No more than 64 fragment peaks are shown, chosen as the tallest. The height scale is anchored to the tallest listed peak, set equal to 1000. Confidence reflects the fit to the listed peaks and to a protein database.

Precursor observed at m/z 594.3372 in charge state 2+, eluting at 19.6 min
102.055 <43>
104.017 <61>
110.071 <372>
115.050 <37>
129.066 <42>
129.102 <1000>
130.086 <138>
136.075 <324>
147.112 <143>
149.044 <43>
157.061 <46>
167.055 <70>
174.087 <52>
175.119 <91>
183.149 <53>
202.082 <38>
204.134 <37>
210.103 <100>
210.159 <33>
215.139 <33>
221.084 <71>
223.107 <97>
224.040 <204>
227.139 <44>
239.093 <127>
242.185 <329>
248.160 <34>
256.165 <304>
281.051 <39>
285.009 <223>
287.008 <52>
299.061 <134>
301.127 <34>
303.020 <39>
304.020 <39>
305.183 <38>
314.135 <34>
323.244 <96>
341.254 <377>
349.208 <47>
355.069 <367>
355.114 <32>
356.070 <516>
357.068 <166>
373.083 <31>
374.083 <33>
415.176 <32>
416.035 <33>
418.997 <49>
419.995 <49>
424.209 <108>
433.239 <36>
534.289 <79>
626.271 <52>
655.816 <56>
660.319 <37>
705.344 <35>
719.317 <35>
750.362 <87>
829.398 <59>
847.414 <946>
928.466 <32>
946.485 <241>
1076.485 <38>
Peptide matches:
1. LKVPSETQTGK (confidence 99%)
Mods: none
Matched intensity: 46%
Bond coverage: 8 of 10
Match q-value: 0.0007
Neutral mass: 1186.660 Da
Order not fixed by the main ion series: L1-K2, S5-E6
Peak labels: 102.055 (E immonium) | 129.102 (y1-H2O) | 130.086 (y1-NH3) | 147.112 (y1) | 204.134 (y2) | 242.185 (b2) | 305.183 (y3) | 314.135 (internal PSE) | 323.244 (b3-H2O) | 341.254 (b3) | 424.209 (y8^2) | 433.239 (y4) | 534.289 (y5) | 750.362 (y7) | 829.398 (y8-H2O) | 847.414 (y8) | 928.466 (y9-H2O) | 946.485 (y9)

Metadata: The sample was digested using trypsin. Instrument for these spectra: Q Exactive HF.